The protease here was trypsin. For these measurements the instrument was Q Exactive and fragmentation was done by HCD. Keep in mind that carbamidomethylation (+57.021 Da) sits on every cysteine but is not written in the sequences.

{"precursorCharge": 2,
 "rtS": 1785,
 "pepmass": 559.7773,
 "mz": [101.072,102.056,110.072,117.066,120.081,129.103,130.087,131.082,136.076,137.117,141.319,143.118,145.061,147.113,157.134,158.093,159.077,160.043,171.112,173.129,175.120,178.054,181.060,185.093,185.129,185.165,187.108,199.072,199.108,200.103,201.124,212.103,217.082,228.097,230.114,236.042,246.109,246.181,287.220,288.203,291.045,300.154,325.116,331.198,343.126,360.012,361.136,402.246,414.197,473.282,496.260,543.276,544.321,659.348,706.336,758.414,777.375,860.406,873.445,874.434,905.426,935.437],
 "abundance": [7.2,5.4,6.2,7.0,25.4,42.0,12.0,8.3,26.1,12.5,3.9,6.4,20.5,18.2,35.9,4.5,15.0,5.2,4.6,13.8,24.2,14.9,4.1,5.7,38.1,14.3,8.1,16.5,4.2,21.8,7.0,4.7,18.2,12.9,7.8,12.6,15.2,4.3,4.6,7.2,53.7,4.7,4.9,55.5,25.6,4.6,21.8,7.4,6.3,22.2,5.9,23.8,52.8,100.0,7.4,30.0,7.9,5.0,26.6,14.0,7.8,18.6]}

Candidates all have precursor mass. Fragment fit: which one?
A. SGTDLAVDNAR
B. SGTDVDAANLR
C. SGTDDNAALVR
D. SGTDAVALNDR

SGTDVDAANLR, listed as B. b and y ions matched: 6 for A, 11 for B, 6 for C and 6 for D.

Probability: 0.99
Interpreted peaks: a_2 117.066; b_2 145.061; y_1-NH3 158.093; y_1 175.120; b_3-H2O 228.097; b_3 246.109; y_2 288.203; b_4-H2O 343.126; b_4 361.136; y_3 402.246; y_4 473.282; y_5 544.321; y_6 659.348; y_7 758.414; y_8 873.445